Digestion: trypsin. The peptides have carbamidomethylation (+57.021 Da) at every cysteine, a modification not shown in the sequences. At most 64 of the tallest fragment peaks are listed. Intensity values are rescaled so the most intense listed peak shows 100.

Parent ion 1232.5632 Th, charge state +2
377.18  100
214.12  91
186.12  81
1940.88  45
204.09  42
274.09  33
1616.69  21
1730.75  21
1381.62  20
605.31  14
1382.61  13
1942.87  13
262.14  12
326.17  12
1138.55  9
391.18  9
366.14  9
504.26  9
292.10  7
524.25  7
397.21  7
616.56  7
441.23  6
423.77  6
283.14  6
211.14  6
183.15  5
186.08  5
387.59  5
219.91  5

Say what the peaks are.
b3 = 377.18, b2 = 214.12, a2 = 186.12, y16 = 1940.88, b14 = 1730.75, y11 = 1381.62, y5 = 605.31, y11 iso1 = 1382.61, b16-H2O = 1942.87, y2 = 262.14, internal-PLD = 326.17, y9 = 1138.55, y3 = 391.18, y4 = 504.26, b4 = 524.25, internal-PLDA = 397.21, internal-PL = 211.14, internal-PL-CO = 183.15

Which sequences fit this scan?
NVYFPLDAYNEEQFETLEDK
Assignment confidence: 99%

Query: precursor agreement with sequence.
The calculated m/z is 1232.5632, so the error is 0.0 ppm.